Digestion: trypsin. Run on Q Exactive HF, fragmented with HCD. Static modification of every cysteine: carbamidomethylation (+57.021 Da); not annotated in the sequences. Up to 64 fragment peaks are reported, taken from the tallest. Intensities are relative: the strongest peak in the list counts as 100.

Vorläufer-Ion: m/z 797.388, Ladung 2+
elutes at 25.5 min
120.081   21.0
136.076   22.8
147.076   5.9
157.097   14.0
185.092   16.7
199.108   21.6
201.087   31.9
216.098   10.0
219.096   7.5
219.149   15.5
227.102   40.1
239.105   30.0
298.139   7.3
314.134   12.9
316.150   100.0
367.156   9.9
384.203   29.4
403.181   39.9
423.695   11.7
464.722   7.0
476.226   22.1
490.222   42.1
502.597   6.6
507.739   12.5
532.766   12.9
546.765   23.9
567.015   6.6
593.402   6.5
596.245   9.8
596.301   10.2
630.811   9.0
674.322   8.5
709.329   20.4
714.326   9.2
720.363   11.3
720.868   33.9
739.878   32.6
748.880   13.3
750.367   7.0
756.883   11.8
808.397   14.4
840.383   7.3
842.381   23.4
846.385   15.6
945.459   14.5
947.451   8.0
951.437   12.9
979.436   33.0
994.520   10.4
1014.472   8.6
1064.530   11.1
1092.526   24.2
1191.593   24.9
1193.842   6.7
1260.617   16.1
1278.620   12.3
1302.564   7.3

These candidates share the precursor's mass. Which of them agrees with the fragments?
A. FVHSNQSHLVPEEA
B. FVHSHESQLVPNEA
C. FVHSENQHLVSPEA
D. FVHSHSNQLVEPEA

The answer is C.

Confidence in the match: 0.99
Ion assignments: 120.081 is imm(F), 157.097 is SP-CO internal, 185.092 is SP internal, 199.108 is PE-CO internal, 201.087 is y2-H2O, 219.096 is y2, 219.149 is a2, 227.102 is PE internal, 298.139 is y3-H2O, 314.134 is SPE internal, 316.150 is y3, 384.203 is b3, 403.181 is y4, 490.222 is b8^2+, 546.765 is b9^2+, 596.301 is b10^2+, 630.811 is b11-H2O^2+, 674.322 is y12^2+, 714.326 is b6, 842.381 is b7, 951.437 is a8, 979.436 is b8, 1064.530 is a9, 1092.526 is b9, 1191.593 is b10, 1260.617 is b11-H2O, 1278.620 is b11